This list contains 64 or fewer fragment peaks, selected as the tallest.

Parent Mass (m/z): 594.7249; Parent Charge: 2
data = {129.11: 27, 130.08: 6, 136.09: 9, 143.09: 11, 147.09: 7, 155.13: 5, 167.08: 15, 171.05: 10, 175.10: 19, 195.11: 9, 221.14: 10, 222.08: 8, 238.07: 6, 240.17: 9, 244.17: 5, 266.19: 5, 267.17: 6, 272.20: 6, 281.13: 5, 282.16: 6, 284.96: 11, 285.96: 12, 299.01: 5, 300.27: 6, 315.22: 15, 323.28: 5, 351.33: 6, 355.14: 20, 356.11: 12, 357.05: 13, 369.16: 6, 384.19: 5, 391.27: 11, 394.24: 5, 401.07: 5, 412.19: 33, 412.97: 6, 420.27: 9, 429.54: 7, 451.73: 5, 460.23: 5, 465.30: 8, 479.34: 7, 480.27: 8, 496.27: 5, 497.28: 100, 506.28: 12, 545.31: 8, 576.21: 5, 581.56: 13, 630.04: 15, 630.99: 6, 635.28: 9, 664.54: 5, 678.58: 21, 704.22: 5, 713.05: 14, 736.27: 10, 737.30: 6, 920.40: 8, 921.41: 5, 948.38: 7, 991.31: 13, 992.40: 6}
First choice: VAS(+79.97)DTEDTDR - 98%
Modifications: phosphorylation on S3
Monoisotopic mass: 1187.4343 Da
Precursor error: +0.8 ppm
Protein: Arginine-glutamic acid dipeptide repeats protein (Rere, Q80TZ9)
Protein's organism: Mus musculus
Order not fixed by the main ion series: S3-D4, T8-D9
Peak identities: 143.09: a(2) | 171.05: b(2) | 175.10: y(1) | 240.17: b(3)-H3PO4 | 272.20: y(2)-H2O | 355.14: b(4)-H3PO4 | 391.27: y(3) | 496.27: y(9)-H3PO4^2 | 506.28: y(4) | 545.31: y(9)^2 | 635.28: y(5) | 736.27: y(6) | 737.30: y(6) M+1 | 920.40: y(8)-H3PO4 | 921.41: y(8)-H3PO4 M+1 | 991.31: y(9)-H3PO4 | 992.40: y(9)-H3PO4 M+1

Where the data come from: Material from Mus musculus was analysed. Acquired on Orbitrap Fusion Lumos. MS2 resolution: low (0.5 m/z tolerance).